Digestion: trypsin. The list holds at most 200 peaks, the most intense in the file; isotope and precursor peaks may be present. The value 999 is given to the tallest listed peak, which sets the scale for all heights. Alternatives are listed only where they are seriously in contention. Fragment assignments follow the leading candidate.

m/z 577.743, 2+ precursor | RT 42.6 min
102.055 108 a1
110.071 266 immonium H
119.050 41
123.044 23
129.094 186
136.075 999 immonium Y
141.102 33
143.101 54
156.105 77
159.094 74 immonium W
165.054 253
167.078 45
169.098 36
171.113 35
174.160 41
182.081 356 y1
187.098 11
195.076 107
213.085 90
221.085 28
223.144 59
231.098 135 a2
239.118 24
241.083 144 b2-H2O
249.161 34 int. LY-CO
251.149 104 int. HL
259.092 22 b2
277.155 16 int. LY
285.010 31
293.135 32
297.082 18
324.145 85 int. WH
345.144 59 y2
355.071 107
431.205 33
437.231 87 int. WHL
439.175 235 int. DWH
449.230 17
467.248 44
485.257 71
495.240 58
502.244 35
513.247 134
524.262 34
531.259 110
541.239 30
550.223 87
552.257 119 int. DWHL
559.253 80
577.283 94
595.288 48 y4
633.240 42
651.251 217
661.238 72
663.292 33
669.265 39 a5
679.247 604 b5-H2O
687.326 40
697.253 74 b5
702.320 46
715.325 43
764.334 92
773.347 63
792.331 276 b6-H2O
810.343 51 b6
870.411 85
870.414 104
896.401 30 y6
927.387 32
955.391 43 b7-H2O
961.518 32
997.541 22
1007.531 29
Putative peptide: EEDWHLYY
Confidence: toss-up
Also possible: EEDWHIYY (toss-up)
The sequence fits with Ile and with Leu.